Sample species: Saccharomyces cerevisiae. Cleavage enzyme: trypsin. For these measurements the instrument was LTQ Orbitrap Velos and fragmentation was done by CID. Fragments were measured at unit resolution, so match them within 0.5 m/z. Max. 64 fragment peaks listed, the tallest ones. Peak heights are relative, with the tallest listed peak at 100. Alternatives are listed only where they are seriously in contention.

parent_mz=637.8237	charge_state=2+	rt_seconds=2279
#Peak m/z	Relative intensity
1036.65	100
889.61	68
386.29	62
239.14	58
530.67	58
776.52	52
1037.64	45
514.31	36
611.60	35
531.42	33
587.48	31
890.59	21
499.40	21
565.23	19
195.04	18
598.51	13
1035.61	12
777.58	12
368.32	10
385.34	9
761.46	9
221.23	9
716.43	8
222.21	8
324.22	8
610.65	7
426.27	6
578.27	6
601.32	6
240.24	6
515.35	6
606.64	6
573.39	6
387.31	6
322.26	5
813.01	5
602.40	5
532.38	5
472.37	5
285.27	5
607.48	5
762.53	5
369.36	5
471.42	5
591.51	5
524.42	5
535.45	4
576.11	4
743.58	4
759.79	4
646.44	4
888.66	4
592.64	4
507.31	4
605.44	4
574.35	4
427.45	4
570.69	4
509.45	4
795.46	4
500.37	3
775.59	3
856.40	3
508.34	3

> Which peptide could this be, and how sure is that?
1. THFLFDETVR[Label:13C(6)15N(4)] (prob. 95%)

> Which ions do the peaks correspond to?
- y8, 1036.65
- y7, 889.61
- b3, 386.29
- b2, 239.14
- y6, 776.52
- y8 isotope, 1037.64
- y4, 514.31
- y9++, 587.48
- b4, 499.40
- y6 isotope, 777.58
- y3-NH3 or b3-H2O, 368.32
- y3, 385.34
- b6, 761.46
- b2-H2O, 221.23
- y4 isotope, 515.35
- b3 isotope, 387.31
- b6 isotope, 762.53
- a4, 471.42
- b5, 646.44
- b4 isotope, 500.37

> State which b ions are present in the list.
b2, b3, b4, b5 and b6.